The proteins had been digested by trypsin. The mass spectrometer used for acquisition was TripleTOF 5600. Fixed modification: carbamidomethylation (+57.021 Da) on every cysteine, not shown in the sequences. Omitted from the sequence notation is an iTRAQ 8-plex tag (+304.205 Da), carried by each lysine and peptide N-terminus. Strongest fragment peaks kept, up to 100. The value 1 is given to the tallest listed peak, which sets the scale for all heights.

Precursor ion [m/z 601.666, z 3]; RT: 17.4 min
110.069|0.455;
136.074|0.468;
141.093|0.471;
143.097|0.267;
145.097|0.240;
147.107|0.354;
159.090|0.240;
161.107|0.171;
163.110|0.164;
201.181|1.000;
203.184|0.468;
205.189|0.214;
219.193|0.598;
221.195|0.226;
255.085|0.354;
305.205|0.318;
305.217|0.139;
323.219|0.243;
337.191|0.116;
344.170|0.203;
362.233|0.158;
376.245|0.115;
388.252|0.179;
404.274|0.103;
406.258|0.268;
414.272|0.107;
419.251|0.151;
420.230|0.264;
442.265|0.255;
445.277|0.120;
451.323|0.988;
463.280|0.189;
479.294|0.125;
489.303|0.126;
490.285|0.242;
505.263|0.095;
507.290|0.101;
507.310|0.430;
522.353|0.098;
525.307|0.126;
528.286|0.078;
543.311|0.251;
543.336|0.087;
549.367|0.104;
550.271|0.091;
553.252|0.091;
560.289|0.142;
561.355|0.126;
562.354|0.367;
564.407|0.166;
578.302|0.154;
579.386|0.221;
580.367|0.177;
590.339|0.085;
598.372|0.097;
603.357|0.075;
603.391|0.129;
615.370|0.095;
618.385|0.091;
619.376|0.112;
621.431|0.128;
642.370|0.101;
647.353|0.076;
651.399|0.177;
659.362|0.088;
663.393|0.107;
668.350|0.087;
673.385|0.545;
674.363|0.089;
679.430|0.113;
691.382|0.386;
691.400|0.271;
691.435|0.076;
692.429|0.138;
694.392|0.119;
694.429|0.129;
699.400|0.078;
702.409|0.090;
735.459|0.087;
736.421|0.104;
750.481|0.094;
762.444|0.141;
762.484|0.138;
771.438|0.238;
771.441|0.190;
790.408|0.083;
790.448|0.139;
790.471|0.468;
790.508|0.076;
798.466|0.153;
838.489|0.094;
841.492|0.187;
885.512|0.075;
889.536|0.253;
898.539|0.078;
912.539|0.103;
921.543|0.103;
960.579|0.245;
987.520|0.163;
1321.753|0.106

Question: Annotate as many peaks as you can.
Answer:
  451.32 y1
  110.07 imm(H)
  562.35 y2-H2O
  442.27 b1
  543.31 b2
  771.44 b4
  580.37 y2
  651.40 y3
  987.52 b6-H2O
  798.47 y4
  525.31 b2-H2O
  414.27 a1
  885.51 y5

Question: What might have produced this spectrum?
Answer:
#1 HTVEFSFAEK (prob. 99%)